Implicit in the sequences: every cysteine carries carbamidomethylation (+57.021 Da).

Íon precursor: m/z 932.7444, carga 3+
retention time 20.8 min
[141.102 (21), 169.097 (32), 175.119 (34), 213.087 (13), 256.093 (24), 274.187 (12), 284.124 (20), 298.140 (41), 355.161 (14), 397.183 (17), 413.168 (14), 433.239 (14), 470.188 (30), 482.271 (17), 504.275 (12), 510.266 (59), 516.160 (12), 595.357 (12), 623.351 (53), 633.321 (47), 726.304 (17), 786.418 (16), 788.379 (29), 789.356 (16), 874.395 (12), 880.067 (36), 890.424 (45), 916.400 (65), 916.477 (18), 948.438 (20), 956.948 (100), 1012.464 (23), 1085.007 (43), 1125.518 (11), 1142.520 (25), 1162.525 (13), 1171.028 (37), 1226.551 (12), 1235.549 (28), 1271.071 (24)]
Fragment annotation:
433.239 y_4
788.379 y_7 +PEE
916.477 y_8 +K
956.948 y_17++
1085.007 y_20++ +GAQ
1142.520 y_21++ +D
1171.028 y_22++ +G
1235.549 y_23++ +E
1271.071 y_24++ +A
880.067 y_25+++ +P
256.093 b_2 +(+43.01)-DP
948.438 y_17-NH3++
1012.464 y_18-NH3++
1162.525 y_22-NH3++
1226.551 y_23-H2O++
298.140 PAE internal
355.161 QPE internal
470.188 PAEGD internal
Interpretation: (+43.01)-DPAEGDGAQPEETPRDGDKPEETQGK
Confidence: strong
Formula: C112H174N34O50; Monoisotopic mass: 2795.2118 Da; Share of listed intensity explained: 49%; Organism: Homo sapiens; Neutral mass: 2795.211 Da; Stretches of unproven order: G7-Q9, P10-D18, P20-E22, T23-K26

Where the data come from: This one is from Homo sapiens. Recorded for this sample: clinical group: histologically normal; time: adult; material: CD4+ T cells; extract: basic reversed-phase peptide fractionation; method: basic reversed-phase fractionation, LTQ Orbitrap Elite; fraction: 14. enzyme=trypsin. The method of fragmentation was HCD.